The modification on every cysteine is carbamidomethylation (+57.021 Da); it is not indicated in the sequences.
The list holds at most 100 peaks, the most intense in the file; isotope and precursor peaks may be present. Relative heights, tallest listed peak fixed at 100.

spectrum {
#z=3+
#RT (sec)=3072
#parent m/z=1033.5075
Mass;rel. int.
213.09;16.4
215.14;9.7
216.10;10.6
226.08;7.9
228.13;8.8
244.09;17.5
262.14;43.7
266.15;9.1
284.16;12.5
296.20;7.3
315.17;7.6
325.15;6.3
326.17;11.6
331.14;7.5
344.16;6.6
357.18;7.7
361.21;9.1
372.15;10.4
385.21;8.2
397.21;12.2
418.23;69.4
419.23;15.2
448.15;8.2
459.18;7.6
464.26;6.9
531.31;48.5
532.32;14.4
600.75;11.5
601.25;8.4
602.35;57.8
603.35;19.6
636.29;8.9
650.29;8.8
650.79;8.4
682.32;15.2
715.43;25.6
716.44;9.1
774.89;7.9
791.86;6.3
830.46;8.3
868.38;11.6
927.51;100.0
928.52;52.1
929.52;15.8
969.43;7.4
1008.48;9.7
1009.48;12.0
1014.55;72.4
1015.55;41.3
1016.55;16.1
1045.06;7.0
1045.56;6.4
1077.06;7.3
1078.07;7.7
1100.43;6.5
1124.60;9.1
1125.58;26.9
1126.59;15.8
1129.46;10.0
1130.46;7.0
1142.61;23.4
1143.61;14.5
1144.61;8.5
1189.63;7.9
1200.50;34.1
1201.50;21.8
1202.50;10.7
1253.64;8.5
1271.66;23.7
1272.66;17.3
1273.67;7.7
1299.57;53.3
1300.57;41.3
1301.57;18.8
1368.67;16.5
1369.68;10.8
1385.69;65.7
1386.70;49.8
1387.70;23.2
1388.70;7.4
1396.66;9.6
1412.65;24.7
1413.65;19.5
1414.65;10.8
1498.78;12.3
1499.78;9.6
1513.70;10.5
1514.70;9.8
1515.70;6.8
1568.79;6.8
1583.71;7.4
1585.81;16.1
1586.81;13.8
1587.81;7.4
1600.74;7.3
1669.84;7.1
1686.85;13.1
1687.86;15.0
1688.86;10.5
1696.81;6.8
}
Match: AKYGFDADTCAVLTSINEQSPDIALGVN[+0.9840]K
Confidence in the match: 0.99
Formula: C134H212N34O48S; Calculated mass: 3097.4914 Da; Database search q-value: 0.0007; Source protein: S-adenosylmethionine synthase (metK, A0A1H2QWW9); Position in protein: 81-109; Order not fixed by the main ion series: A1-Y3, G4-D6, A7-D8, N28-K29
Peaks accounted for: [(213.09, "PD internal"), (215.14, "LT internal"), (216.10, "QS internal"), (226.08, "NE-H2O internal"), (228.13, "IN internal"), (244.09, "NE internal"), (262.14, "y2"), (315.17, "SIN internal"), (326.17, "PDI internal"), (331.14, "CAV internal"), (357.18, "INE internal"), (361.21, "y3"), (372.15, "NEQ internal"), (385.21, "LGVN[+0.9840] internal"), (397.21, "PDIA internal"), (418.23, "y4"), (419.23, "y4 iso1"), (448.15, "ADTC internal"), (459.18, "NEQS internal"), (464.26, "y9++"), (531.31, "y5"), (532.32, "y5 iso1"), (600.75, "b11++"), (601.25, "b11++ iso1"), (602.35, "y6"), (603.35, "y6 iso1"), (650.29, "b12++"), (650.79, "b12++ iso1"), (682.32, "b6"), (715.43, "y7"), (716.44, "y7 iso1"), (791.86, "b15-H2O++"), (830.46, "y8"), (868.38, "b8"), (927.51, "y9"), (928.52, "y9 iso1"), (929.52, "y9 iso2"), (969.43, "b9"), (1014.55, "y10"), (1015.55, "y10 iso1"), (1016.55, "y10 iso2"), (1124.60, "y11-H2O"), (1125.58, "y11-NH3"), (1126.59, "y11-NH3 iso1"), (1129.46, "b10"), (1130.46, "b10 iso1"), (1142.61, "y11"), (1143.61, "y11 iso1"), (1144.61, "y11 iso2"), (1200.50, "b11"), (1201.50, "b11 iso1"), (1202.50, "b11 iso2"), (1253.64, "y12-H2O"), (1271.66, "y12"), (1272.66, "y12 iso1"), (1273.67, "y12 iso2"), (1299.57, "b12"), (1300.57, "b12 iso1"), (1301.57, "b12 iso2"), (1368.67, "y26++"), (1385.69, "y13"), (1386.70, "y13 iso1"), (1387.70, "y13 iso2"), (1388.70, "y13 iso3"), (1412.65, "b13"), (1413.65, "b13 iso1"), (1414.65, "b13 iso2"), (1498.78, "y14"), (1499.78, "y14 iso1"), (1513.70, "b14"), (1514.70, "b14 iso1"), (1515.70, "b14 iso2"), (1568.79, "y15-NH3"), (1583.71, "b15-NH3"), (1585.81, "y15"), (1586.81, "y15 iso1"), (1587.81, "y15 iso2"), (1600.74, "b15"), (1669.84, "y16-NH3"), (1686.85, "y16"), (1687.86, "y16 iso1"), (1688.86, "y16 iso2")]

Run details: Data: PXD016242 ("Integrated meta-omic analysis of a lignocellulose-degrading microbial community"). Conditions of this sample: organism: SEM1b microbial consortium (Ruminiclostridium thermocellum, Coprothermobacter proteolyticus, Methanothermobacter thermautotrophicus and others); material: cells from culture; medium: spruce cellulose medium; time: 23 h. The proteins were cleaved with trypsin. Recorded with HCD fragmentation (instrument: Q Exactive).